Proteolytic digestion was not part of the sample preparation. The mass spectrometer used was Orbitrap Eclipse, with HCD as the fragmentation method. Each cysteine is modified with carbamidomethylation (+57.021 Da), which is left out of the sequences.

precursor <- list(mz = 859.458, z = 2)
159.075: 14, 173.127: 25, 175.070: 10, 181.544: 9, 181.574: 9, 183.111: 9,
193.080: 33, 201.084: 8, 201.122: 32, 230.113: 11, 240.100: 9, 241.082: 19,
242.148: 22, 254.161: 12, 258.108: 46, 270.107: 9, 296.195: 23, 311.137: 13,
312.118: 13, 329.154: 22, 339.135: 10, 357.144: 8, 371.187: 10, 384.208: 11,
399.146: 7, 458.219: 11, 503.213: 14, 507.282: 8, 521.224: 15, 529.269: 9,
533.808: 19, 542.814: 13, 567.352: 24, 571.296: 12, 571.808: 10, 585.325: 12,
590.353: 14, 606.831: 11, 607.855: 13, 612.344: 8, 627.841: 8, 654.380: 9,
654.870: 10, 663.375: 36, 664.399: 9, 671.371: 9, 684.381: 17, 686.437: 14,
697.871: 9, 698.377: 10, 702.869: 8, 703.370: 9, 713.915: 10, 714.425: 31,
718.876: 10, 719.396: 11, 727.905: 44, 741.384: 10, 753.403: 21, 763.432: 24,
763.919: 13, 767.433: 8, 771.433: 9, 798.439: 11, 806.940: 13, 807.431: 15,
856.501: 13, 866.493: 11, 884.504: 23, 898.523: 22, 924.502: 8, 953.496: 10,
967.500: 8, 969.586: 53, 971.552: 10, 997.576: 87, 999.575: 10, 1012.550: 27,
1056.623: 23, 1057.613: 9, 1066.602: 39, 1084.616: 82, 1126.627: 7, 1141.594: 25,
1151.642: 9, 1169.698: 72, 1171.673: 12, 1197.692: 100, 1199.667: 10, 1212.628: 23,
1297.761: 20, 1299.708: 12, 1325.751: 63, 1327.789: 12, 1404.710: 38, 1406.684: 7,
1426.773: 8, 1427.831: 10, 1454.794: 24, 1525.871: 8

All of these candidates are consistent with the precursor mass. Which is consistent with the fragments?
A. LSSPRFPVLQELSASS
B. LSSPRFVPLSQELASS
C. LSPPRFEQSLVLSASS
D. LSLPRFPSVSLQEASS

LSLPRFPSVSLQEASS (D). b and y ions matched: 10 for A, 12 for B, 8 for C and 18 for D.

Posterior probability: 0.99
Labelled peaks:
  193.080 y2
  521.224 y5
  1404.710 y13
  702.869 y13 2+
  201.122 b2
  567.352 b5
  714.425 b6
  898.523 b8
  997.576 b9
  1084.616 b10
  542.814 b10 2+
  1197.692 b11
  1325.751 b12
  663.375 b12 2+
  1454.794 b13
  727.905 b13 2+
  763.432 b14 2+
  806.940 b15 2+
  175.070 y2-H2O
  503.213 y5-H2O
  183.111 b2-H2O
  296.195 b3-H2O
  1066.602 b10-H2O
  533.808 b10-H2O 2+
  590.353 b11-H2O 2+
  654.380 b12-H2O 2+
  654.870 b12-NH3 2+
  719.396 b13-NH3 2+
  798.439 b15-NH3 2+
  173.127 a2
  686.437 a6
  969.586 a9
  1056.623 a10
  1169.698 a11
  1297.761 a12
  159.075 int. AS
  201.084 int. EA
  230.113 int. QE-CO
  240.100 int. QE-H2O
  242.148 int. LQ
  254.161 int. PR
  258.108 int. QE
  684.381 int. PRFPSV
  703.370 y13 2+ M+1